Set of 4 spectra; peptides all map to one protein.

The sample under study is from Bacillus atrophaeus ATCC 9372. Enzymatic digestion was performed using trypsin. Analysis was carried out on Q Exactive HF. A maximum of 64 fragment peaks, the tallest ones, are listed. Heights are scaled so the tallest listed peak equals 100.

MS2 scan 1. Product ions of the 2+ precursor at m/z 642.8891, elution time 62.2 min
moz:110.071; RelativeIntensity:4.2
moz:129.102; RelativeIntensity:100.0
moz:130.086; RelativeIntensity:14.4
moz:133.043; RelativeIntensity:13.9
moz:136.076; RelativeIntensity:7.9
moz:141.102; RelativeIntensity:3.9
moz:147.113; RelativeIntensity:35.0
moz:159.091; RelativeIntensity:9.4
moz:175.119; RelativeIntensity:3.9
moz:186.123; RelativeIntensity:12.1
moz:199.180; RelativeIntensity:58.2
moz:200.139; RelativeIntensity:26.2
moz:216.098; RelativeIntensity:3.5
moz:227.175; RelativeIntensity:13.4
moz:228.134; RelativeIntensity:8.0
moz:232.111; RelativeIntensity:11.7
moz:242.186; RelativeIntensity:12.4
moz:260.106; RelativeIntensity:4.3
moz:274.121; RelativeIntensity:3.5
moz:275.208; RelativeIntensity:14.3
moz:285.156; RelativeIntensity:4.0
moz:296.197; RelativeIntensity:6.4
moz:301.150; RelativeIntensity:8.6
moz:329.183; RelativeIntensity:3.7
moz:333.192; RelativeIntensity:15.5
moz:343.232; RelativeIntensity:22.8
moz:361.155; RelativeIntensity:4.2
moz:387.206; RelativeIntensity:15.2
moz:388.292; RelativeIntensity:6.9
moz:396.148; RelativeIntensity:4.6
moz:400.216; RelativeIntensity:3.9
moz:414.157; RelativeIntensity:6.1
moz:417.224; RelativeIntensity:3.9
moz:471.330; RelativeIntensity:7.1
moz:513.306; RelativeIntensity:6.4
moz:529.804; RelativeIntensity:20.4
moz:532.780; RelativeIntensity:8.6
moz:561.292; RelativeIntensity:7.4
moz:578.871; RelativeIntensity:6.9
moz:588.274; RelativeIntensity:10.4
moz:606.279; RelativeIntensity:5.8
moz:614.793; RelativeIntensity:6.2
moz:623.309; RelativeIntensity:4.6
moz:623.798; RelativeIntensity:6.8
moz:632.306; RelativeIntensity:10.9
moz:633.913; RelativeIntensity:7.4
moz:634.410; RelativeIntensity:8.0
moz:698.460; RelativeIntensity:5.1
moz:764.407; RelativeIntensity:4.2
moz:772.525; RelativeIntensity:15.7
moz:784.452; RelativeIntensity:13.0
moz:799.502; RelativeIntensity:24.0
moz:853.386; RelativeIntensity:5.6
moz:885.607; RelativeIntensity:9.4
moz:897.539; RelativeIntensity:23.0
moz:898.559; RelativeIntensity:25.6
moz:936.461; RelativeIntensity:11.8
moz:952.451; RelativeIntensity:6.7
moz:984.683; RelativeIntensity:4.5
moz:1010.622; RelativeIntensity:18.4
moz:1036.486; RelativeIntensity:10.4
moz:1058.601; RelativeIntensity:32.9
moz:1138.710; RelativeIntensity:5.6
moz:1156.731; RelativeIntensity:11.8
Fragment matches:
y1-H2O	129.102
a2	199.180
y1	147.113
y9	1058.601
y7	799.502
y3	343.232
y9++	529.804
b3	387.206
y1-NH3	130.086
immonium C(cam)	133.043
b2	227.175
y4	471.330
y6	698.460
int(C[+57.0215]VT)	361.155
int(TNL)	329.183
Rank 1: LIC[+57.0215]VTNLKPVK [99%]
Probably mixed in: KGDVLGTLILKK (2+), giving b2 186.123, y2 275.208, b3 301.150, y3 388.292, b4 400.216, b5 513.306, y7 772.525, b8 784.452, y8 885.607, b9 897.539, y9 984.683, b10 1010.622, b11 1138.710, y11 1156.731

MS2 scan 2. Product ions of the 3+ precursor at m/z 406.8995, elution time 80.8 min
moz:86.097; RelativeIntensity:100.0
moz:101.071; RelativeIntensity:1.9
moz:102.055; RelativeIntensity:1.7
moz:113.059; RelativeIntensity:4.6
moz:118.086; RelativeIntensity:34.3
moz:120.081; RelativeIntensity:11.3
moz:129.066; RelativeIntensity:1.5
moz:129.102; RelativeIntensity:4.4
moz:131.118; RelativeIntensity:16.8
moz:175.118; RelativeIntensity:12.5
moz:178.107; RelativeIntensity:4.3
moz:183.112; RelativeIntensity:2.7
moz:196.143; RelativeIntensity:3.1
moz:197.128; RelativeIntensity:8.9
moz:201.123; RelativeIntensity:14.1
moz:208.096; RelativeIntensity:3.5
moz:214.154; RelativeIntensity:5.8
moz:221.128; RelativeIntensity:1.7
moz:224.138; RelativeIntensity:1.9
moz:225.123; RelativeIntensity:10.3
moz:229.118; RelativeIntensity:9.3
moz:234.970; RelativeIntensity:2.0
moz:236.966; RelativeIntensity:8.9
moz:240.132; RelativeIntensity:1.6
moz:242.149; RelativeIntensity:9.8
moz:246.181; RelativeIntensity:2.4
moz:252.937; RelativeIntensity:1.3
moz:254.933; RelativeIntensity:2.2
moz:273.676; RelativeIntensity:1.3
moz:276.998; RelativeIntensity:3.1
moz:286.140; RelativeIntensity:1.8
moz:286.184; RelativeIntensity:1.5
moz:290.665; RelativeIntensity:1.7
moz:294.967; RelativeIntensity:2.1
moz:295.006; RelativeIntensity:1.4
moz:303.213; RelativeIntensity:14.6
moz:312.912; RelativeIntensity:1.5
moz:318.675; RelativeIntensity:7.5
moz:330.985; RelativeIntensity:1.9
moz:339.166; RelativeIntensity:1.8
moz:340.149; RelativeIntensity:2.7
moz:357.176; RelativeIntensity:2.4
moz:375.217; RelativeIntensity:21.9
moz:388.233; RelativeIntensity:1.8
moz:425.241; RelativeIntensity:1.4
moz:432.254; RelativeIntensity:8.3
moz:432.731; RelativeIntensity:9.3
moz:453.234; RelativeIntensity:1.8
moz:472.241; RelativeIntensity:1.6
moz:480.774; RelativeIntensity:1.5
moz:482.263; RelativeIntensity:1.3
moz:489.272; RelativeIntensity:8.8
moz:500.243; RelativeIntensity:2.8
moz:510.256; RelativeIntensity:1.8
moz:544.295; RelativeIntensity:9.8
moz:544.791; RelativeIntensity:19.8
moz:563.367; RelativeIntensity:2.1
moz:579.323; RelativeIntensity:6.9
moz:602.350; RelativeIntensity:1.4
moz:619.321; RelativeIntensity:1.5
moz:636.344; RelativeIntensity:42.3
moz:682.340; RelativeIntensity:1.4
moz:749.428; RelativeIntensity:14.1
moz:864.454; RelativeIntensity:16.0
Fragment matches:
immonium L/I	86.097
y5	636.344
y6++	375.217
y9-NH3++	544.791
y7	864.454
y2	303.213
y6	749.428
int(LD-CO)	201.123
y1	175.118
immonium F	120.081
b2-NH3	225.123
y9-H2O++	544.295
b2	242.149
y7++	432.731
int(LD)	229.118
y8++	489.272
y3	432.254
y5++	318.675
y4	579.323
a2	214.154
int(QLD)	357.176
immonium Q	101.071
b2-H2O	224.138
b4-NH3	453.234
int(DLG)	286.140
immonium E	102.055
y2-NH3	286.184
y5-NH3	619.321
Rank 1: LQLDLGFEKR [99%]

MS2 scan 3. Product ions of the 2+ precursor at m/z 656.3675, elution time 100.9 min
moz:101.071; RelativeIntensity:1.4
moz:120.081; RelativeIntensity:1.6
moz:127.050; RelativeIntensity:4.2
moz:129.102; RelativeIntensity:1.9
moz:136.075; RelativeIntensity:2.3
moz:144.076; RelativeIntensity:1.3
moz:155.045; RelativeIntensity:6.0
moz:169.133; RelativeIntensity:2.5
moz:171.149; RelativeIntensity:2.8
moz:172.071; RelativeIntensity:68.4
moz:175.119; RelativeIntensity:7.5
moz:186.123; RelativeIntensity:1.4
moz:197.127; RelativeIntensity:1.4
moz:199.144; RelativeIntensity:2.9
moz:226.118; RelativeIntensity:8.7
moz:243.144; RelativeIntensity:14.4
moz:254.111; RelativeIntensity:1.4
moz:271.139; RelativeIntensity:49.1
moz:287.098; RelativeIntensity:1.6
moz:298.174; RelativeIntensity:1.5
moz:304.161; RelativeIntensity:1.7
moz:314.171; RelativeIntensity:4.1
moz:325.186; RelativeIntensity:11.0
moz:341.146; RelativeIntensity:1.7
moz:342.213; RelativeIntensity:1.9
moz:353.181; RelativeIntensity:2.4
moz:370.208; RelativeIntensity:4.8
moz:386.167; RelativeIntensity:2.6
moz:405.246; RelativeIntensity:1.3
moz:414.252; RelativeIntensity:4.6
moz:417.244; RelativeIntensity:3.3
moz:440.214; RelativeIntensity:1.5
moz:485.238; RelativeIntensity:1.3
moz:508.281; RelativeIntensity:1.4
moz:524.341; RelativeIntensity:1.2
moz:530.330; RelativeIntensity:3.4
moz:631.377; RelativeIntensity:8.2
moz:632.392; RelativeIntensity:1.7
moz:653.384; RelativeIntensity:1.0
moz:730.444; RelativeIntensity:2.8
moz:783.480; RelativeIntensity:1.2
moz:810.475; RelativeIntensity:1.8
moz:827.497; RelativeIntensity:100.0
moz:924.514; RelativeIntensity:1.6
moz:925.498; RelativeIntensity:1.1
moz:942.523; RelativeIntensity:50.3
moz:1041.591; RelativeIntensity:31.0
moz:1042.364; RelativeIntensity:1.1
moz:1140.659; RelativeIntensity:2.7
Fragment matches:
y7	827.497
b2	172.071
y8	942.523
b3	271.139
y9	1041.591
a3	243.144
y5	631.377
y1	175.119
b2-NH3	155.045
b4	370.208
y7++	414.252
int(VVD)	314.171
y4	530.330
y3	417.244
int(VV)	199.144
int(VV-CO)	171.149
y6	730.444
y10	1140.659
int(PV-CO)	169.133
b4-NH3	353.181
a4	342.213
y7-NH3	810.475
y2	304.161
y8-H2O	924.514
int(PVT)	298.174
b3-NH3	254.111
int(PV)	197.127
b5	485.238
y7-H2O++	405.246
a2	144.076
int(PVTLI)	524.341
y8-NH3	925.498
int(PVTLIE)	653.384
Rank 1: GNVVDPVTLIER [99%]

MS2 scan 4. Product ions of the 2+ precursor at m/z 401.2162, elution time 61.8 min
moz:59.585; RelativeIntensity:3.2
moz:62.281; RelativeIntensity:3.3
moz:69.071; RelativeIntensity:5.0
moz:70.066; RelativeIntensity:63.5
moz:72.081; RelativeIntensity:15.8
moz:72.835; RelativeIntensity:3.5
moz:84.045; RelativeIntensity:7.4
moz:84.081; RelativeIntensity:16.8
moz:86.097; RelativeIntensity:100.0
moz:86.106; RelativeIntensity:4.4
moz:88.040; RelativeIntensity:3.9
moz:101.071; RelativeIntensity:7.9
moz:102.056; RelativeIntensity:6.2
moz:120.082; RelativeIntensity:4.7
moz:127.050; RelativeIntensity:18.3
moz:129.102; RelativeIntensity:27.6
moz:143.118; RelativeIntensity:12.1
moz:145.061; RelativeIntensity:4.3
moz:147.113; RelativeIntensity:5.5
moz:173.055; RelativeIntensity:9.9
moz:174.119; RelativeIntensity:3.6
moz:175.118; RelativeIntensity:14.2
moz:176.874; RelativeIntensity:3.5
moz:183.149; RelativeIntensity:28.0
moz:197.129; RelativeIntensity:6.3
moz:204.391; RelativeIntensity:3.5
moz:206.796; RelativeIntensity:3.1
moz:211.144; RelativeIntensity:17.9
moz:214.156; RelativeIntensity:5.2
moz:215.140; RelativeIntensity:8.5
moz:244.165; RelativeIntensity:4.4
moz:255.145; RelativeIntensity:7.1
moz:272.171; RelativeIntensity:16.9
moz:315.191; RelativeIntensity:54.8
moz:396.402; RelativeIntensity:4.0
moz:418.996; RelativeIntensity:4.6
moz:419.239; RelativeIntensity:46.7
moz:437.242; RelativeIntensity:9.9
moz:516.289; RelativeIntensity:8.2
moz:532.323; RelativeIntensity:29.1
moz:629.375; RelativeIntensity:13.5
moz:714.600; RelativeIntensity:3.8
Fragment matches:
immonium L/I	86.097
immonium P	70.066
y5++	315.191
y3	419.239
y4	532.323
int(PL-CO)	183.149
int(PL)	211.144
y2	272.171
y1	175.118
y5	629.375
b2	173.055
y2-NH3	255.145
immonium F	120.082
a2	145.061
immonium D	88.040
Rank 1: GDPLFPR [99%]

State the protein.
Methionine--tRNA ligase (metG, A0ABM5M3D2).

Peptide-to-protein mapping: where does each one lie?
GNVVDPVTLIER (317-328), GDPLFPR (516-522), LQLDLGFEKR (590-599), LICVTNLKPVK (619-629).

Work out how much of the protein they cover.
Out of 664 residues, 40; that is 6%.